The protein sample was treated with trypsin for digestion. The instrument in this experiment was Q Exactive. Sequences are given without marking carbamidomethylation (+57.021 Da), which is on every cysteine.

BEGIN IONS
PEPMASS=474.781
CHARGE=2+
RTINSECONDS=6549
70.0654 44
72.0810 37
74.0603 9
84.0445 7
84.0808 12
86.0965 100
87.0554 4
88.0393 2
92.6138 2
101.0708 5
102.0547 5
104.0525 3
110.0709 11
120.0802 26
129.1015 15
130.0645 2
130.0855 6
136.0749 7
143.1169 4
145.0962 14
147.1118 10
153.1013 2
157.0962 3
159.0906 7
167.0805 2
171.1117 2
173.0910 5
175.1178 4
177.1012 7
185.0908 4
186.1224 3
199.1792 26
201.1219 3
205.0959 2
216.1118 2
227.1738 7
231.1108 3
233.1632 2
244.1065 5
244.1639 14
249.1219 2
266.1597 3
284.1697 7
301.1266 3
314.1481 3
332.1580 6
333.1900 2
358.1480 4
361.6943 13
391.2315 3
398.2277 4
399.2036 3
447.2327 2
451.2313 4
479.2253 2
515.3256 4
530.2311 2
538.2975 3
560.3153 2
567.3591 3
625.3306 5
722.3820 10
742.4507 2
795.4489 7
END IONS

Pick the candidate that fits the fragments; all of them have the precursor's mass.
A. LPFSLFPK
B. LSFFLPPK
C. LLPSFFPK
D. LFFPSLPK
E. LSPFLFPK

Answer: C, LLPSFFPK.

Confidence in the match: 0.99
Explained peaks: 147.1118 -> y1 +K, 244.1639 -> y2 +P, 391.2315 -> y3 +F, 538.2975 -> y4 +F, 625.3306 -> y5 +S, 722.3820 -> y6 +P, 361.6943 -> y6++, 227.1738 -> b2 +LL, 129.1015 -> y1-H2O, 130.0855 -> y1-NH3, 199.1792 -> a2, 157.0962 -> internal PS-CO, 167.0805 -> internal PS-H2O, 185.0908 -> internal PS, 314.1481 -> internal PSF-H2O, 332.1580 -> internal PSF, 479.2253 -> internal PSFF, 70.0654 -> immonium P, 84.0808 -> immonium K-NH3, 86.0965 -> immonium L/I, 120.0802 -> immonium F